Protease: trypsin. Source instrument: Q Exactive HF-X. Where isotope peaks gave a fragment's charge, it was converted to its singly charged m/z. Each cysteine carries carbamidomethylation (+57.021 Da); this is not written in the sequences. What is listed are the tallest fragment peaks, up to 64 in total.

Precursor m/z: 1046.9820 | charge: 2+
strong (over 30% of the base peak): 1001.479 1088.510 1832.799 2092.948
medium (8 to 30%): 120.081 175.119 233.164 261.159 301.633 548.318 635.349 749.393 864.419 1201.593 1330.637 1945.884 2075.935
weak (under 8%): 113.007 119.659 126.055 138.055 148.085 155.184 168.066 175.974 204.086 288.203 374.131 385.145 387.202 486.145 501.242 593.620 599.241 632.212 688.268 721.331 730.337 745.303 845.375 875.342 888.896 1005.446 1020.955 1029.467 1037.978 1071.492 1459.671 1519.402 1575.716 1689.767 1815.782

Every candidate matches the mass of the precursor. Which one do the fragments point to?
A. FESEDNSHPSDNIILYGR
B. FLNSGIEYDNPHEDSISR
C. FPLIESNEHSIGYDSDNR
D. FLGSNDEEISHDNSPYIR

Which one? D, FLGSNDEEISHDNSPYIR.

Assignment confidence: secure, 99%
Fragment assignments: 2092.948 -> prec; 1088.510 -> y9; 1832.799 -> y16; 1001.479 -> y8; 1201.593 -> y10; 749.393 -> y6; 864.419 -> y7; 548.318 -> y4; 233.164 -> a2; 1330.637 -> y11; 175.119 -> y1; 1945.884 -> y17; 120.081 -> F immonium; 635.349 -> y5; 261.159 -> b2; 1815.782 -> y16-NH3; 1037.978 -> prec-H2O²⁺; 501.242 -> b5-H2O; 1459.671 -> y12; 721.331 -> y12-H2O²⁺; 1071.492 -> y9-NH3; 374.131 -> internal GSND; 730.337 -> y12²⁺; 1005.446 -> b9; 875.342 -> b8-NH3; 288.203 -> y2; 387.202 -> b4-H2O